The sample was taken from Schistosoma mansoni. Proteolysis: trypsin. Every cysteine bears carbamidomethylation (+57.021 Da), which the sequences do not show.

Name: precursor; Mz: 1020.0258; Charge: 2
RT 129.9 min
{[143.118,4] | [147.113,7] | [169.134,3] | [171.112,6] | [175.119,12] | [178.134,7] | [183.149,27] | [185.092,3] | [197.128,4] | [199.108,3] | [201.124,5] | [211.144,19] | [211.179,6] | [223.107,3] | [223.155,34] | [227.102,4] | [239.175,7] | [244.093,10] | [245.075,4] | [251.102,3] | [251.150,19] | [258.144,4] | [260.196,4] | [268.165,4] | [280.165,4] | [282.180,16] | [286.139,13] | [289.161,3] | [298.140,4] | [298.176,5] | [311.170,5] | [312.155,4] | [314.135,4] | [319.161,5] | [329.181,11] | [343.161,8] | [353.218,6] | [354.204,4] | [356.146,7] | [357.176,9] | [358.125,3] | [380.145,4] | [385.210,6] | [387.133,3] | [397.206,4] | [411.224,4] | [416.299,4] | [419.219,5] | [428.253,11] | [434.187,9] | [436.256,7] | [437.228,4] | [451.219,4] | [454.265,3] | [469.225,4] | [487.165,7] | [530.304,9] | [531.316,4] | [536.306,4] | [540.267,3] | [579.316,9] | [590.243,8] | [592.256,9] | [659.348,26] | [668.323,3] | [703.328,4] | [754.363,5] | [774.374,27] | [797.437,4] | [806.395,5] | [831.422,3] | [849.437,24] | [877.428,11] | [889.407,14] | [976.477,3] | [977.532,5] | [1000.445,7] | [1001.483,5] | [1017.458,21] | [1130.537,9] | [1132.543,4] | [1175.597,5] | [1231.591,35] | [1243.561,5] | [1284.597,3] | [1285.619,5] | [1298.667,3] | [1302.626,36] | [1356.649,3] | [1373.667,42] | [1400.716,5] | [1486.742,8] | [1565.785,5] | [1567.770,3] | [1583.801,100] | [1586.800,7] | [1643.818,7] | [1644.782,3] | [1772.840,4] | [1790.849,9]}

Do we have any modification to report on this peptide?
No.

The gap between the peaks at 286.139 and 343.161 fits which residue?
The gap is 57.022, which matches glycine (G), residue mass 57.021.

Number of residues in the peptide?
Peptide length = 19 residues.

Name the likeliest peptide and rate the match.
VADGLPLAATIQDDEQLNR, 0.99

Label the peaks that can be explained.
143.118 = a2, 171.112 = b2, 175.119 = y1, 183.149 = internal-LP-CO, 211.144 = internal-LP, 244.093 = internal-QD, 245.075 = internal-DE, 258.144 = a3, 268.165 = internal-GLP, 282.180 = internal-PLA, 286.139 = b3, 289.161 = y2, 343.161 = b4, 353.218 = internal-PLAA, 357.176 = internal-IQD, 454.265 = internal-PLAAT, 530.304 = y4, 659.348 = y5, 774.374 = y6, 889.407 = y7, 1017.458 = y8, 1130.537 = y9, 1231.591 = y10, 1302.626 = y11, 1356.649 = y12-NH3, 1373.667 = y12, 1486.742 = y13, 1565.785 = y14-H2O, 1583.801 = y14